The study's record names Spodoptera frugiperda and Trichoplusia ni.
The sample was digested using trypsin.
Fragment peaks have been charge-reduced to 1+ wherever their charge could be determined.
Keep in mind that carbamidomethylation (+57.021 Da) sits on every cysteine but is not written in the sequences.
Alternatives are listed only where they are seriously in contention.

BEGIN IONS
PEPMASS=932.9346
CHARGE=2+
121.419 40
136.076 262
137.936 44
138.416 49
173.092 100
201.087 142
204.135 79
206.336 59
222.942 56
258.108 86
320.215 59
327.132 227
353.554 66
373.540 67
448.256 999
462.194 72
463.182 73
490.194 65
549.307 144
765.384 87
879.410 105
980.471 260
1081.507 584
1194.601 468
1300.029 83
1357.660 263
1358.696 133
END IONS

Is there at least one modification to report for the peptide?
No, nothing to report.

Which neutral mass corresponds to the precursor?
(m/z − 1.00728) × 2 = 1863.855 Da.

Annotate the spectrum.
y(2) +GK 204.14, y(4) +PF 448.26, y(5) +T 549.31, y(7) +SE 765.38, y(8) +N 879.41, y(9) +T 980.47, y(10) +T 1081.51, y(11) +L 1194.60, y(12) +Y 1357.66, b(2) +AE 201.09, b(3) +G 258.11, b(4)-18 327.13, b(5)-18 490.19, a(2) 173.09, Y immonium 136.08

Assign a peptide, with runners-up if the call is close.
AEGSYYLTTNSETPFGK (confidence 99%)

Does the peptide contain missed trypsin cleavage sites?
No site was missed.

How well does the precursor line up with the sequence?
Expected m/z 932.9336; deviation +1.1 ppm.

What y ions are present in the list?
y2, y4, y5, y7, y8, y9, y10, y11 and y12.

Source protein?
Inactive pancreatic lipase-related protein 1-like isoform X1 (LOC113497303, A0A7E5VWW1, Trichoplusia ni), residues 332 to 348.